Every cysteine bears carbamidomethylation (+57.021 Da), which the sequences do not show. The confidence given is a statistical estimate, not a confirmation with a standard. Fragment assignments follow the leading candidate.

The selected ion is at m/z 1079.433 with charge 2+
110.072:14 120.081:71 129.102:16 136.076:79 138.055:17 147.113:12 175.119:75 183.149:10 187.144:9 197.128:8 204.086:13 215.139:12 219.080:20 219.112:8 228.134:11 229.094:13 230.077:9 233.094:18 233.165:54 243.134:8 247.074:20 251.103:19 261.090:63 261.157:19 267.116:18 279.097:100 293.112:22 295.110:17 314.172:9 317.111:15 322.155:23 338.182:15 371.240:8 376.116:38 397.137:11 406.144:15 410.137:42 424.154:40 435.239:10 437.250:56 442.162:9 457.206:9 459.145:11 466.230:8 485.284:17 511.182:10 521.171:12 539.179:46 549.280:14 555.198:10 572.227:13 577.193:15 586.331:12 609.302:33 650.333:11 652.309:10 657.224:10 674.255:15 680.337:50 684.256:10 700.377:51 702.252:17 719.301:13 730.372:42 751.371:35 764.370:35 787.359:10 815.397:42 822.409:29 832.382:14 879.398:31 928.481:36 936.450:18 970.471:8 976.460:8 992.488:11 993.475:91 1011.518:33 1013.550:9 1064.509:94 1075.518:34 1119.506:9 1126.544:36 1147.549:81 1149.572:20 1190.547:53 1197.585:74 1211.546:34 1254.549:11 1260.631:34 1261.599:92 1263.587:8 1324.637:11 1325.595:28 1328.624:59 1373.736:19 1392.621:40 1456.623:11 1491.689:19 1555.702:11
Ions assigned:
* 175.119 = y1
* 322.155 = y2
* 435.239 = y3
* 549.280 = y4
* 650.333 = y5
* 764.370 = y6
* 879.398 = y7
* 992.488 = y8
* 1254.549 = y10
* 1325.595 = y11
* 1456.623 = y12
* 279.097 = b2
* 410.137 = b3
* 539.179 = b4
* 702.252 = b5
* 371.240 = y3-CH4SO
* 485.284 = y4-CH4SO
* 586.331 = y5-CH4SO
* 700.377 = y6-CH4SO
* 815.397 = y7-CH4SO
* 928.481 = y8-CH4SO
* 1075.518 = y9-CH4SO
* 1190.547 = y10-CH4SO
* 1392.621 = y12-CH4SO
* 261.090 = b2-H2O
* 521.171 = b4-H2O
* 251.103 = a2
* 511.182 = a4
* 376.116 = internal DME
* 406.144 = internal MEY-H2O
* 424.154 = internal MEY
* 555.198 = internal MEYM
* 136.076 = immonium Y
Peptide: YDMEYMADM[Oxidation]LDNTNLM[Oxidation]R
ID confidence: 0.99
Modifications: oxidation on M9 and oxidation on M16 | Bonds covered: 14 of 16 | Precursor neutral mass: 2156.851 Da | Residues the ladder does not order: Y1-D2, D8-M9

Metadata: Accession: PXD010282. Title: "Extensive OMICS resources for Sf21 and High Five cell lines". The study covers Spodoptera frugiperda and Trichoplusia ni. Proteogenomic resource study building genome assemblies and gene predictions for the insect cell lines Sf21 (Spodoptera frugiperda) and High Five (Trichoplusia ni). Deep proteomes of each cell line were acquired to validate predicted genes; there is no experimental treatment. Cell pellets lysed by sonication in RapiGest, reduced/alkylated, TCA precipitated, LysC/trypsin digested, HLB desalted, offline high-pH RP fractionation into 10 pooled fractions; nanoLC-MS/MS DDA HCD on Orbitrap Fusion Lumos. Digestion enzyme: trypsin. Peaks come from MaxQuant's processed lists, in which most multiply charged fragments are given as 1+.